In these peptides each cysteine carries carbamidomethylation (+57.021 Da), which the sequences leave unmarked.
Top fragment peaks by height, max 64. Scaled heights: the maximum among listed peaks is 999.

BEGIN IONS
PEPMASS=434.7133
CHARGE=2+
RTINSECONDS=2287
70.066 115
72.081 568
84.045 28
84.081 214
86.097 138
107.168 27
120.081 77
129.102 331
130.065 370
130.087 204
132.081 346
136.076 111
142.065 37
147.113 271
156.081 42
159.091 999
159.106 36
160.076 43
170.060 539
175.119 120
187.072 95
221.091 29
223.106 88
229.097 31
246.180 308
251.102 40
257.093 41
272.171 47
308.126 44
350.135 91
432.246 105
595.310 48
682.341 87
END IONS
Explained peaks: 147.113 y1 +K, 246.180 y2 +V, 432.246 y4 +GE, 595.310 y5 +Y, 682.341 y6 +S, 129.102 y1-H2O, 130.087 y1-NH3, 187.072 int(GE), 221.091 int(YG), 223.106 int(SY-CO), 251.102 int(SY), 308.126 int(SYG), 350.135 int(YGE), 72.081 V immonium, 84.045 E-H2O immonium, 84.081 K-NH3 immonium, 136.076 Y immonium, 159.091 W immonium
Peptide: WSYGEVK
Certainty: near certain
Share of listed intensity explained: 65%
Bonds covered: 5 of 6
Source protein: DNA-directed RNA polymerase subunit beta' (rpoC, A0AAJ5VCT3)

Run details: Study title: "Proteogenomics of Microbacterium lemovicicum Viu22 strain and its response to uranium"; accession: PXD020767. Sample source (organism): Microbacterium sp. LEw-1055. The sample: strain: Viu22. Enzyme used for proteolysis: trypsin. Mass spectrometer used: Q Exactive HF.